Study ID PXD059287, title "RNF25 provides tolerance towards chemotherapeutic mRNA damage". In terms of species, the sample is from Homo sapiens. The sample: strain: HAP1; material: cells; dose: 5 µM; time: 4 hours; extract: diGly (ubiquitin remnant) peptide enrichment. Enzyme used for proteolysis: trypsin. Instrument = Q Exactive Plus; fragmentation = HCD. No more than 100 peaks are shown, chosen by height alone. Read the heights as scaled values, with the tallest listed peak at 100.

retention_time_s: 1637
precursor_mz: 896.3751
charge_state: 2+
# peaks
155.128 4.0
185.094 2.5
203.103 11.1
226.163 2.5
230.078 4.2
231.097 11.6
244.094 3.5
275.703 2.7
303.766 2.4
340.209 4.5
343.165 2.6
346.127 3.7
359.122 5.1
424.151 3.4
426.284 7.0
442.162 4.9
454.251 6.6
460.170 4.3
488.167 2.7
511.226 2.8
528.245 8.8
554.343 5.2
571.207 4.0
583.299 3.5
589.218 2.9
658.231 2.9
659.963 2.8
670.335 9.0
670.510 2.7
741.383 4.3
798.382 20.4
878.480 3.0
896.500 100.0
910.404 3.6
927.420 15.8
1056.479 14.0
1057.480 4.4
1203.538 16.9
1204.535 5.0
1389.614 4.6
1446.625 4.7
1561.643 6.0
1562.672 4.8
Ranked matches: {"TEDGGEFEEGASENNAK[Label:13C(6)15N(2)]": "confident"}
Modifications: a heavy SILAC label on K17 | Elemental formula: C65[13C]6H106N18[15N]2O34 | Monoisotopic mass: 1790.7322 Da | Precursor mass error: +1.9 ppm | Share of listed intensity explained: 53% | Backbone bonds with an ion: 14 of 16 | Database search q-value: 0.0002 | Protein match: 17S U2 SnRNP complex component HTATSF1 (HTATSF1, O43719) | Taxon: Homo sapiens | Observed mass: 1790.736 Da
Labelled peaks: 155.128 is y1, 203.103 is a2, 226.163 is y2, 230.078 is internal DGG, 231.097 is b2, 244.094 is internal EN, 340.209 is y3, 346.127 is b3, 359.122 is internal EDGG, 442.162 is b5-H2O, 454.251 is y4, 460.170 is b5, 571.207 is b6-H2O, 583.299 is y5, 589.218 is b6, 670.335 is y6, 798.382 is y8, 910.404 is y9-NH3, 927.420 is y9, 1056.479 is y10, 1057.480 is y10 M+1, 1203.538 is y11, 1204.535 is y11 M+1, 1389.614 is y13, 1446.625 is y14, 1561.643 is y15